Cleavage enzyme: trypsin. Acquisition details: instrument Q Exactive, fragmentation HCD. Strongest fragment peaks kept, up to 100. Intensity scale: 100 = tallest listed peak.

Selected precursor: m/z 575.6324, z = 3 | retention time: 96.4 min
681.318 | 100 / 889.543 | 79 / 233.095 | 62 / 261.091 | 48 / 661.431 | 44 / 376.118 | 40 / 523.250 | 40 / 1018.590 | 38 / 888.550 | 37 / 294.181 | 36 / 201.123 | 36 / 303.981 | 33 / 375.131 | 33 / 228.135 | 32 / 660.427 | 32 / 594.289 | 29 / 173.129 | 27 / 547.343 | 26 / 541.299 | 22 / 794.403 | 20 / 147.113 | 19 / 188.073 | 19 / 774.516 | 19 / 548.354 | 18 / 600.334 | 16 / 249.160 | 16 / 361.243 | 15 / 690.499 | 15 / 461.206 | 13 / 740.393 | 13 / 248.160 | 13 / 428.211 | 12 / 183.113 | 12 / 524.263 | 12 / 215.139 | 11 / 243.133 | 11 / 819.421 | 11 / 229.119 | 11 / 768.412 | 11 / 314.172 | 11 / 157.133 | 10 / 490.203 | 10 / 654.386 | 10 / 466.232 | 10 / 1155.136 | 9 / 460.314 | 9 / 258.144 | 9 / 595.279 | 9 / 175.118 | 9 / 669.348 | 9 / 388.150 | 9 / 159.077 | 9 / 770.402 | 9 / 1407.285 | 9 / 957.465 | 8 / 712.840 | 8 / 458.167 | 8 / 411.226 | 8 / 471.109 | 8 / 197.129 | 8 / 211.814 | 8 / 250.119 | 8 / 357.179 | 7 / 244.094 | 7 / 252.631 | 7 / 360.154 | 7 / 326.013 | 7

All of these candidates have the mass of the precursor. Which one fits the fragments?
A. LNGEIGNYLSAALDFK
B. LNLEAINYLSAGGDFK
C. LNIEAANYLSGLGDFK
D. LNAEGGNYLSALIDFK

Pick B, LNLEAINYLSAGGDFK. How many b and y ions match? 3 for A, 11 for B, 5 for C and 4 for D.

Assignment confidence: 99%
Ion assignments: 147.113 = y1, 228.135 = b2, 294.181 = y2, 314.172 = internal-LEA, 357.179 = internal-NLE, 428.211 = internal-NLEA, 466.232 = y4, 523.250 = y5, 541.299 = b5, 594.289 = y6, 654.386 = b6, 681.318 = y7, 794.403 = y8, 957.465 = y9
Probable second peptide in the scan: MEDILSVLTK (2+, m/z 574.82): 248.160 = y2, 261.091 = b2, 361.243 = y3, 376.118 = b3, 460.314 = y4, 547.343 = y5, 660.427 = y6